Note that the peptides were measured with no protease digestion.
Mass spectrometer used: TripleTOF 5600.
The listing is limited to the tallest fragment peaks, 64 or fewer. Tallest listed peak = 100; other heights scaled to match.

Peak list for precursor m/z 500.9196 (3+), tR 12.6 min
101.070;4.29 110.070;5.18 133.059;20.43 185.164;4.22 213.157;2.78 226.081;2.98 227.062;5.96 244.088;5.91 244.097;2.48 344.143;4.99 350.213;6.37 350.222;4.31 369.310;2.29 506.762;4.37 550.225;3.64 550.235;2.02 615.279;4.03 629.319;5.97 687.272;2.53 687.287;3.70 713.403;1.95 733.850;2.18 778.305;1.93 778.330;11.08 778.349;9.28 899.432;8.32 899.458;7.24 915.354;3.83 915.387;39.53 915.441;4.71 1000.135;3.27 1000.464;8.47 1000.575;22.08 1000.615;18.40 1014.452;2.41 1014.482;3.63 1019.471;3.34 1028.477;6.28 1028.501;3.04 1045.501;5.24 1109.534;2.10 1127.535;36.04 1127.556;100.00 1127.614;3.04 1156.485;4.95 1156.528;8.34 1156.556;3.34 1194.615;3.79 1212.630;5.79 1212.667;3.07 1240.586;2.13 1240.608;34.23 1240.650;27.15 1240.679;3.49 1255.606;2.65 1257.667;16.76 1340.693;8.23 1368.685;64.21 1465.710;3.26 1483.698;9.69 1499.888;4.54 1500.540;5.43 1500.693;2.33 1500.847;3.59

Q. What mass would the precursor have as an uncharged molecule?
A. 1499.737 Da. Working: subtract the proton mass 1.00728 from the m/z, then multiply by 3.

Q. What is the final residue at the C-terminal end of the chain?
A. It is asparagine (N).

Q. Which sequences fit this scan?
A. IVHYRDDLDLQN
P(correct): 99%
Alternative assignments: none close

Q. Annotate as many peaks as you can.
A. [(133.059, "y(1) +N"), (213.157, "b(2) +IV"), (350.222, "b(3) +H"), (899.432, "b(7)"), (506.762, "b(8)²⁺ +L"), (1127.556, "b(9) +D"), (1240.650, "b(10) +L"), (1368.685, "b(11) +Q"), (244.097, "y(2)-NH3"), (1109.534, "b(9)-H2O"), (185.164, "a(2)"), (1212.630, "a(10)"), (1340.693, "a(11)"), (344.143, "int DDL"), (550.225, "int YRDD"), (101.070, "immonium Q"), (110.070, "immonium H")]